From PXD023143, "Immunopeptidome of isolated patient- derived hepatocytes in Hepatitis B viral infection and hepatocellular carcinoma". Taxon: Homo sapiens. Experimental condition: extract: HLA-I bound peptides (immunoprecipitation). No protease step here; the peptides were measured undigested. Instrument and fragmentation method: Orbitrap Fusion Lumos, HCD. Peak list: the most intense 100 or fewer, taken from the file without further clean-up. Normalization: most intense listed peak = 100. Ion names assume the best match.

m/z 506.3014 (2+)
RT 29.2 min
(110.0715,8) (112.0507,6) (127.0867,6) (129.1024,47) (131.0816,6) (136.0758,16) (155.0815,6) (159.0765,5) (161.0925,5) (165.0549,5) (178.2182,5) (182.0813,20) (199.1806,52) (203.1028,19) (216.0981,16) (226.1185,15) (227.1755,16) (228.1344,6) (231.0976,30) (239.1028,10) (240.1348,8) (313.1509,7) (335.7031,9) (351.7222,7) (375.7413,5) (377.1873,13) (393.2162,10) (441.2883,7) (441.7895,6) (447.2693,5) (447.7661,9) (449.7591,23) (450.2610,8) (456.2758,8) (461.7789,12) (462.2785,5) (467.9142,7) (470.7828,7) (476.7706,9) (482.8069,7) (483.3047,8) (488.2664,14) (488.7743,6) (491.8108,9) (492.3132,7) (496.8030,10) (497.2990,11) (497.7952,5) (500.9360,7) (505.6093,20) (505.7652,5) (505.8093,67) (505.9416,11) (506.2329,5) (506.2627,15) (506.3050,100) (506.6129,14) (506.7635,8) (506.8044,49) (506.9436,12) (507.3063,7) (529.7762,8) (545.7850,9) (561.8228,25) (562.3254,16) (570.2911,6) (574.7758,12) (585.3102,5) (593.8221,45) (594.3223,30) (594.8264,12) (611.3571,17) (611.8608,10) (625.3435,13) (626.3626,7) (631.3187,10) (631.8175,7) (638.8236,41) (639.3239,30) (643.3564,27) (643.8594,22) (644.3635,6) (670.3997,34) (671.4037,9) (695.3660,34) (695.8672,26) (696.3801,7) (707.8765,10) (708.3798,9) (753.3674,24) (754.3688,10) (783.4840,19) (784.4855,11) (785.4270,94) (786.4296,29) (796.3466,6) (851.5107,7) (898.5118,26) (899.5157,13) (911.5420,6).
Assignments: y2 +AA = 161.0925, y6 = 670.3997, y6²⁺ = 335.7031, y7 +D = 785.4270, y7²⁺ = 393.2162, y8 +L = 898.5118, y8²⁺ = 449.7591, b2 +LL = 227.1755, b5 +DQR = 626.3626, b7 +PK = 851.5107, b8²⁺ +A = 461.7789, a2 = 199.1806, precursor-H2O²⁺ = 497.2990, precursor²⁺ = 506.3050, y8²⁺ 13C = 450.2610, b8²⁺ 13C = 462.2785, precursor²⁺ 13C = 506.8044, precursor²⁺ 13C2 = 507.3063, y6 13C = 671.4037, y7 13C = 786.4296, y8 13C = 899.5157
Candidate: LLDQRPKAA 99%
Mods: none
Calculated mass: 1010.5873 Da
Precursor error: +1.0 ppm
Cleavages seen: 6 of 8
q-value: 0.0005
From protein: Alkylglycerol monooxygenase (AGMO, Q6ZNB7)
Location: 382-390
Order not fixed by the main ion series: Q4-R5, P6-K7